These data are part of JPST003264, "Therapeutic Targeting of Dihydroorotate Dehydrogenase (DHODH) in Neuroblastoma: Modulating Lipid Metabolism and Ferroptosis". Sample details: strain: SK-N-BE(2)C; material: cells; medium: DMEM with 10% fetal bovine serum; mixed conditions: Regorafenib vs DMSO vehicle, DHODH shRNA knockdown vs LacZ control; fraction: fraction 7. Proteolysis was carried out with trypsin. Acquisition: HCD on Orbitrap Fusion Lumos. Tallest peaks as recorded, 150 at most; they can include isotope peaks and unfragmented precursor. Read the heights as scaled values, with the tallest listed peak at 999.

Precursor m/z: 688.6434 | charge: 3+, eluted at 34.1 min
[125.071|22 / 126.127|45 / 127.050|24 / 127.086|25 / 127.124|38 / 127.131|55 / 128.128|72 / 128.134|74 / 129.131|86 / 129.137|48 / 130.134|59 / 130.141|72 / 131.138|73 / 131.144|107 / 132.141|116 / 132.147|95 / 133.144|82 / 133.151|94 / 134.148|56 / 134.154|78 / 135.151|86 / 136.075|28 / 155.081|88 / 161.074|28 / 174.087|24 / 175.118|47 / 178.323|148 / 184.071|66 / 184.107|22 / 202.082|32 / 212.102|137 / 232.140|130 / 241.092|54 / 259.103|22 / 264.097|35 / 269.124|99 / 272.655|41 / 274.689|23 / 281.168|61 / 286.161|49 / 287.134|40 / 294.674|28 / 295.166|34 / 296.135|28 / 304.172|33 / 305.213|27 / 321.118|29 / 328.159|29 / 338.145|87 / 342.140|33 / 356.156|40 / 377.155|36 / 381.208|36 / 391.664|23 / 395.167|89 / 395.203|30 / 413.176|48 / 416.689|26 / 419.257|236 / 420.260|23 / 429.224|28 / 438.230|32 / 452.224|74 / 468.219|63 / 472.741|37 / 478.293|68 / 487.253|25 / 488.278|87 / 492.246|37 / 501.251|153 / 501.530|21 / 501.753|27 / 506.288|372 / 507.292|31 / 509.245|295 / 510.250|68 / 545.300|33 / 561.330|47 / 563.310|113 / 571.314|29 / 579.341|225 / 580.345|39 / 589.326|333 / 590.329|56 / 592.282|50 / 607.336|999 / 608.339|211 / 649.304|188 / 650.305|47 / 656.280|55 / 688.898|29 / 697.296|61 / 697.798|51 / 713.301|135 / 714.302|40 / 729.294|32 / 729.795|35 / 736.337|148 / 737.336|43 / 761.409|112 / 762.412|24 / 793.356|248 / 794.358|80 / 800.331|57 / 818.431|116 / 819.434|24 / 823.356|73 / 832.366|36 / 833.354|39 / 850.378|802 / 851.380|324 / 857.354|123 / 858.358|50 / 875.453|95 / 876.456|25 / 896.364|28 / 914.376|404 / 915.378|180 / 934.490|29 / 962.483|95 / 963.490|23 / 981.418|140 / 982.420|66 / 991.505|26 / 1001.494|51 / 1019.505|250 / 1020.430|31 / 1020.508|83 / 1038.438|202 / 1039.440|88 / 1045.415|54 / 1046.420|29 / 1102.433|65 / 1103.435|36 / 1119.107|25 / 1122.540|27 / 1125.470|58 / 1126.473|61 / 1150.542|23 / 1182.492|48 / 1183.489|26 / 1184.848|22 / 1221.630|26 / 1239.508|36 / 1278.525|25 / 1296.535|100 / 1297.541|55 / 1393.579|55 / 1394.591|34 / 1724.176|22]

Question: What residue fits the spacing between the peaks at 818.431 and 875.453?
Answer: The gap comes to 57.022. The residue that fits is glycine (G), residue mass 57.021.

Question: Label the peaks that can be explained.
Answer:
175.118,y1
232.140,y2
395.203,y3
452.224,y4
509.245,y5
656.280,y6
713.301,y7
800.331,y8
857.354,y9
914.376,y10
1045.415,y11
1102.433,y12
729.294,y17^2
419.257,b1
506.288,b2
607.336,b3
761.409,b5
818.431,b6
875.453,b7
962.483,b8
1019.505,b9
1150.542,b10
592.282,y6-CH4SO
649.304,y7-CH4SO
736.337,y8-CH4SO
391.664,y8-H2O^2
793.356,y9-CH4SO
850.378,y10-CH4SO
896.364,y10-H2O
981.418,y11-CH4SO
1038.438,y12-CH4SO
1125.470,y13-CH4SO
1182.492,y14-CH4SO
1239.508,y15-CH4SO
1296.535,y16-CH4SO
1393.579,y17-CH4SO
697.296,y17-CH4SO^2
488.278,b2-H2O
589.326,b3-H2O
1001.494,b9-H2O
478.293,a2
579.341,a3
934.490,a8
991.505,a9
127.086,int. PG-CO
155.081,int. PG
184.071,int. GGS-H2O
202.082,int. GGS
212.102,int. PGG
259.103,int. GGGS
269.124,int. PGGG
356.156,int. PGGGS
413.176,int. PGGGSG
136.075,immonium Y
305.213,whole tag
126.127,reporter ion
127.124,reporter ion
127.131,reporter ion
128.128,reporter ion
128.134,reporter ion
129.131,reporter ion
129.137,reporter ion
130.134,reporter ion
130.141,reporter ion
131.138,reporter ion
131.144,reporter ion
132.141,reporter ion
132.147,reporter ion
133.144,reporter ion
133.151,reporter ion
134.148,reporter ion
134.154,reporter ion
135.151,reporter ion
420.260,b1 13C
507.292,b2 13C
510.250,y5 13C
580.345,a3 13C
590.329,b3-H2O 13C
608.339,b3 13C
650.305,y7-CH4SO 13C
697.798,y17-CH4SO^2 13C
714.302,y7 13C
729.795,y17^2 13C
737.336,y8-CH4SO 13C
762.412,b5 13C
794.358,y9-CH4SO 13C
819.434,b6 13C
851.380,y10-CH4SO 13C
858.358,y9 13C
876.456,b7 13C
915.378,y10 13C
963.490,b8 13C
982.420,y11-CH4SO 13C
1020.508,b9 13C
1039.440,y12-CH4SO 13C
1046.420,y11 13C
1103.435,y12 13C
1126.473,y13-CH4SO 13C
1183.489,y14-CH4SO 13C
1297.541,y16-CH4SO 13C
1394.591,y17-CH4SO 13C

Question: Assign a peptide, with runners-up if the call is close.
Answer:
* [TMTpro]-NSTPGGGSGMGGSGM[Oxidation]GGYGR [99%]